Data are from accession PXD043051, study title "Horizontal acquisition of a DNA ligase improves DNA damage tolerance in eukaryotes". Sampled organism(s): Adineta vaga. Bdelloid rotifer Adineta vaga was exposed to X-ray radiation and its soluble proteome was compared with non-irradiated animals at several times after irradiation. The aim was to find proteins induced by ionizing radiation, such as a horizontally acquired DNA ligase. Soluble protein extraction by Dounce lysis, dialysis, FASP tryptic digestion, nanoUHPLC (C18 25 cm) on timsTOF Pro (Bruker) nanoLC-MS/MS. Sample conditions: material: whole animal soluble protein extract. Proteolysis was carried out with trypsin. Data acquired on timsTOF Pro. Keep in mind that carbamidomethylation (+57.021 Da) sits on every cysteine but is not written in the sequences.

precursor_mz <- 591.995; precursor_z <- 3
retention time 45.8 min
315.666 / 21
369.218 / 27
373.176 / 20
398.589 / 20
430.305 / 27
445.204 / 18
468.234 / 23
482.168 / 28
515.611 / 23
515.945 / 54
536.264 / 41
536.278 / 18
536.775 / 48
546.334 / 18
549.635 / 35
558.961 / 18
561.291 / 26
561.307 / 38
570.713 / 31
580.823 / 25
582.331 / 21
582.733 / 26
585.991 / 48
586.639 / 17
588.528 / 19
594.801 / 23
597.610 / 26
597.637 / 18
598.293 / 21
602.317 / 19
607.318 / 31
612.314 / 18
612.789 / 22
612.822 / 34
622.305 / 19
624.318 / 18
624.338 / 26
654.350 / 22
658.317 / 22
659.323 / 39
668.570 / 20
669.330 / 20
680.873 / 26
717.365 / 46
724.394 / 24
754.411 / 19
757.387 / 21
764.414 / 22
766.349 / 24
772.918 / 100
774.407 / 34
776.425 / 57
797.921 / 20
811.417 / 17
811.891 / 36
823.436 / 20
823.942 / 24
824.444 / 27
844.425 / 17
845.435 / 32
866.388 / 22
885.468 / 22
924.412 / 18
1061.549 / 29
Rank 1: K[+14.0157]SPSLSVGDISKEIGSR
Certainty: medium
Fragment matches:
315.666 / 21 (?)
369.218 / 27 (?)
373.176 / 20 (?)
398.589 / 20 (?)
430.305 / 27 (?)
445.204 / 18 (?)
468.234 / 23 (?)
482.168 / 28 (?)
515.611 / 23 (y15+++)
515.945 / 54 (?)
536.264 / 41 (?)
536.278 / 18 (?)
536.775 / 48 (?)
546.334 / 18 (?)
549.635 / 35 (?)
558.961 / 18 (?)
561.291 / 26 (y5)
561.307 / 38 (?)
570.713 / 31 (?)
580.823 / 25 (y11++)
582.331 / 21 (?)
582.733 / 26 (?)
585.991 / 48 (precursor-H2O+++)
586.639 / 17 (?)
588.528 / 19 (?)
594.801 / 23 (?)
597.610 / 26 (?)
597.637 / 18 (?)
598.293 / 21 (?)
602.317 / 19 (?)
607.318 / 31 (?)
612.314 / 18 (?)
612.789 / 22 (?)
612.822 / 34 (?)
622.305 / 19 (?)
624.318 / 18 (?)
624.338 / 26 (y12++)
654.350 / 22 (?)
658.317 / 22 (?)
659.323 / 39 (?)
668.570 / 20 (?)
669.330 / 20 (?)
680.873 / 26 (y13++)
717.365 / 46 (?)
724.394 / 24 (y14++)
754.411 / 19 (?)
757.387 / 21 (?)
764.414 / 22 (y15-NH3++)
766.349 / 24 (?)
772.918 / 100 (y15++)
774.407 / 34 (?)
776.425 / 57 (y7)
797.921 / 20 (?)
811.417 / 17 (?)
811.891 / 36 (?)
823.436 / 20 (?)
823.942 / 24 (?)
824.444 / 27 (?)
844.425 / 17 (?)
845.435 / 32 (?)
866.388 / 22 (?)
885.468 / 22 (b9)
924.412 / 18 (?)
1061.549 / 29 (y10)